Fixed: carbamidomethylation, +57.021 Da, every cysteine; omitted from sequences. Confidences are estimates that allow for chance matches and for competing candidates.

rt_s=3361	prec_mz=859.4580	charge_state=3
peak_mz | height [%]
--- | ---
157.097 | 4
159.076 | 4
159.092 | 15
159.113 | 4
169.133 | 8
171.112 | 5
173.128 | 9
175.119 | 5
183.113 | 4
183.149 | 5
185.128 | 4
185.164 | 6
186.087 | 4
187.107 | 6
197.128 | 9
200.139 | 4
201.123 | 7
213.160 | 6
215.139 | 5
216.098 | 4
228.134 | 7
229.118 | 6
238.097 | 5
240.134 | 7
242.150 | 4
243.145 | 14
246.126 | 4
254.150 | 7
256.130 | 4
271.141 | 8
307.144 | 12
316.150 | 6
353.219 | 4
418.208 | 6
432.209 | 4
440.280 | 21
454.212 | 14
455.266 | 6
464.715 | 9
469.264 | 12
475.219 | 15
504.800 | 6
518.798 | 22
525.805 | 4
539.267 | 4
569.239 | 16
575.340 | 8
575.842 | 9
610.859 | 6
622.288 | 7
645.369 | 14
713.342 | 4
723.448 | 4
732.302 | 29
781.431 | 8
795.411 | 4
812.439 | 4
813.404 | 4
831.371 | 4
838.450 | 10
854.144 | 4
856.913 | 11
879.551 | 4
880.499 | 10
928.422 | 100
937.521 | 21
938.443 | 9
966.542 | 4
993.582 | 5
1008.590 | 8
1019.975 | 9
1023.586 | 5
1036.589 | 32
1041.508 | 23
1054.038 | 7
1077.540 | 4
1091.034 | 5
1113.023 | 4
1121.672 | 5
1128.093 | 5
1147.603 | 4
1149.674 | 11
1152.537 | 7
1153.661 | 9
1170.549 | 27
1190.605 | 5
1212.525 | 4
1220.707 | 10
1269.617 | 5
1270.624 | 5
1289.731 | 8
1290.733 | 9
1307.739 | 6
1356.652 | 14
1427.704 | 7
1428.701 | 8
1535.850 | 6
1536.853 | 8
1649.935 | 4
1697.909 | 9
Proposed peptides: {"GVGPTAQRAVVIASVELPVYDFCK": 0.99}
Molecular formula: C116H186N30O34S; Share of listed intensity explained: 64%; Bonds covered: 15 of 23; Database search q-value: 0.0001; Protein: Mitochondrial uncoupling protein Bmcp (Bmcp, Q7K566); Residues: 171-194; Species: Drosophila melanogaster
Labelled peaks: y7 at 928.422 | b11 at 1036.589 | y5 at 732.302 | y9 at 1170.549 | y8 at 1041.508 | b11 2+ at 518.798 | b10 at 937.521 | y4 at 569.239 | internal PVYD at 475.219 | y11 at 1356.652 | y3 at 454.212 | b14-H2O 2+ at 645.369 | b10 2+ at 469.264 | y2 at 307.144 | b12 at 1149.674 | b9 at 838.450 | b13 at 1220.707 | y7 2+ at 464.715 | b14-H2O 13C at 1290.733 | b12 2+ 13C at 575.842 | internal PV at 197.128 | b12 2+ at 575.340 | a11 at 1008.590 | b14-H2O at 1289.731 | internal PV-CO at 169.133 | b16 13C at 1536.853 | internal PVYDF at 622.288 | internal VE-CO at 201.123 | internal VGP at 254.150 | y9-H2O at 1152.537 | internal VE at 229.118 | b14 at 1307.739 | internal VI at 213.160 | internal SV at 187.107 | internal SVE at 316.150 | b13 2+ at 610.859 | internal VI-CO at 185.164 | b16 at 1535.850 | internal AV at 171.112 | y10 13C at 1270.624 | a12 at 1121.672 | y10 at 1269.617 | internal SV-CO at 159.113 | internal IA at 185.128 | y6 at 831.371 | internal AS at 159.076 | internal GPT at 256.130 | b2 at 157.097

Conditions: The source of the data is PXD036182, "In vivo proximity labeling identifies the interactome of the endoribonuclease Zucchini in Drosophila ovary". Organism: Drosophila melanogaster. Proteins were cut into peptides with trypsin. Mass spectrometer: Orbitrap Eclipse. Fragmentation method: HCD.